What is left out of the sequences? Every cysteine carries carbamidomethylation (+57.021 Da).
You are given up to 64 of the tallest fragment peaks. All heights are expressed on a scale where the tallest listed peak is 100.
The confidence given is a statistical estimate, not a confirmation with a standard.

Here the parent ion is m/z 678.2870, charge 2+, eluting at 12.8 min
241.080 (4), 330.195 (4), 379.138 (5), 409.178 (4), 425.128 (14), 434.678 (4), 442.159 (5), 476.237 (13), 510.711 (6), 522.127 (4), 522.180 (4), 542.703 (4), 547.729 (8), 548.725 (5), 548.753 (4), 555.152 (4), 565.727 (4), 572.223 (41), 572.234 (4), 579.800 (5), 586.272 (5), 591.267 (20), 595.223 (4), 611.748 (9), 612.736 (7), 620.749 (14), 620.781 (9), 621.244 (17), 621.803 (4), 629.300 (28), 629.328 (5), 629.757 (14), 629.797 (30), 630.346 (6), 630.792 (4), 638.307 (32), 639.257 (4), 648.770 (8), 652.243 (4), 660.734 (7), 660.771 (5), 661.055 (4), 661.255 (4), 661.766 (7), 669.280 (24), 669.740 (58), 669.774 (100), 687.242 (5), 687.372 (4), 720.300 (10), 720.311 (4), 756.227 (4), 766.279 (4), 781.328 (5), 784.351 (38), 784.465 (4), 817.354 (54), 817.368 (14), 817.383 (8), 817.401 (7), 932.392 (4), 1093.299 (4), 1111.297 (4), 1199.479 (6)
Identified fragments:
542.703: b9(2+)
547.729: y9(2+)
572.223: y4
629.300: precursor-98(2+)
629.797: precursor-98(2+) iso1
669.280: precursor-18(2+)
669.774: precursor-17(2+)
687.242: y5
784.351: b7
Best match: NFGGHRDY[+79.9663]GPR
Chance of being right: 0.90
Mods: phosphorylation on Y8; Bonds covered: 4 of 10; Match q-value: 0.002; Source protein: TATA-binding protein-associated factor 2N (TAF15, Q92804); Protein positions: 211-221; Taxon: Homo sapiens; Neutral mass: 1354.559 Da

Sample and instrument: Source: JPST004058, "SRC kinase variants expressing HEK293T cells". The specimen is from Homo sapiens. Conditions of this sample: strain: HEK293T; material: cell lysate; extract: TiO2 phosphopeptide enrichment. Digestion of the proteins employed trypsin.